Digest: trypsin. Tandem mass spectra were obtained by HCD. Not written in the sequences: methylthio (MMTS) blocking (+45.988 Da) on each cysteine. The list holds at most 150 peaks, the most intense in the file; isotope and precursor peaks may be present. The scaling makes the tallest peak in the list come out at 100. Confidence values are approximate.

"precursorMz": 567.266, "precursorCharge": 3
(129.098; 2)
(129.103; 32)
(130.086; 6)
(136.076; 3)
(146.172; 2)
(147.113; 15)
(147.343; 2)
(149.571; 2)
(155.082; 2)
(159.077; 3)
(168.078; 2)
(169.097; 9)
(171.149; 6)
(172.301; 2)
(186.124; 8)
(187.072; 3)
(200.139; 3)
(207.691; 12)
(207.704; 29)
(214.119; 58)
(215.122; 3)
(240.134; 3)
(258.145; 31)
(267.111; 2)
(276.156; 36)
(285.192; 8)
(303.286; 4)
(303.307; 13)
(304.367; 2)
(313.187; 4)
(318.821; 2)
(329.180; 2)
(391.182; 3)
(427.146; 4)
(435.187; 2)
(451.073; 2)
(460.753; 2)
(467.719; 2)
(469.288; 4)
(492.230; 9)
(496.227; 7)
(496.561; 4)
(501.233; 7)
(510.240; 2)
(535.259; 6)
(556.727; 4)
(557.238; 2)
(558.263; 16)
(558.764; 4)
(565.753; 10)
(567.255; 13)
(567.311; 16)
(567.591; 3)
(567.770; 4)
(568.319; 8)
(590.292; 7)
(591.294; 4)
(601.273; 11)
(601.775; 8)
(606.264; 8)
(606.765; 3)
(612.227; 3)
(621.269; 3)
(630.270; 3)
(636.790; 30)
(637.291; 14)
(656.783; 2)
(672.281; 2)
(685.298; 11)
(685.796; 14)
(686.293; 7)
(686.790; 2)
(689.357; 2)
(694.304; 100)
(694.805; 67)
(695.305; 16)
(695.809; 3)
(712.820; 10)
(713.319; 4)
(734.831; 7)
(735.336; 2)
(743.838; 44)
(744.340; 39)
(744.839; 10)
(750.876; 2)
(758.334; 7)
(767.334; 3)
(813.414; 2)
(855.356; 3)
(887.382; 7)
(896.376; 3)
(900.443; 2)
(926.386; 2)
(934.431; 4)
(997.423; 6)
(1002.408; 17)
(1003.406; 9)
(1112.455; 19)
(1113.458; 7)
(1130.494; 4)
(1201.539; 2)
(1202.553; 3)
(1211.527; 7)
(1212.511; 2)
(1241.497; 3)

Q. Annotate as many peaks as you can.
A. 147.11 y1+ +K | 276.16 y2+ +E | 391.18 y3+ +D | 492.23 y4+ +T | 621.27 y5+ +E | 758.33 y6+ +H | 887.38 y7+ +E | 1002.41 y8+ +D | 1130.49 y9+ +K | 1201.54 y10+ +A | 601.27 y10++ | 636.79 y11++ +A | 694.30 y12++ +N[Deamidated] | 743.84 y13++ +V | 496.23 y13+++ | 214.12 b3+ +GGV | 313.19 b4+ +V | 813.41 b9+ | 712.82 b14++ | 129.10 y1-H2O+ | 130.09 y1-NH3+ | 258.15 y2-H2O+ | 435.19 y7-H2O++ | 557.24 y9-NH3++ | 685.30 y12-H2O++ | 685.80 y12-NH3++ | 734.83 y13-H2O++ | 186.12 a3+ | 285.19 a4+ | 159.08 int N[Deamidated]A-CO | 187.07 int N[Deamidated]A | 200.14 int AK | 267.11 int EH | 215.12 b3+ isotope | 496.56 y13+++ isotope | 601.78 y10++ isotope | 637.29 y11++ isotope | 686.29 y12-NH3++ isotope | 686.79 y12-NH3++ 2nd isotope | 694.81 y12++ isotope | 695.31 y12++ 2nd isotope | 695.81 y12++ 3rd isotope | 713.32 b14++ isotope | 735.34 y13-H2O++ isotope | 744.34 y13++ isotope | 744.84 y13++ 2nd isotope | 1003.41 y8+ isotope | 1202.55 y10+ isotope

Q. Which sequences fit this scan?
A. GGVVN[Deamidated]AAKDEHETDEK
Probability correct: 99%
Competing matches: none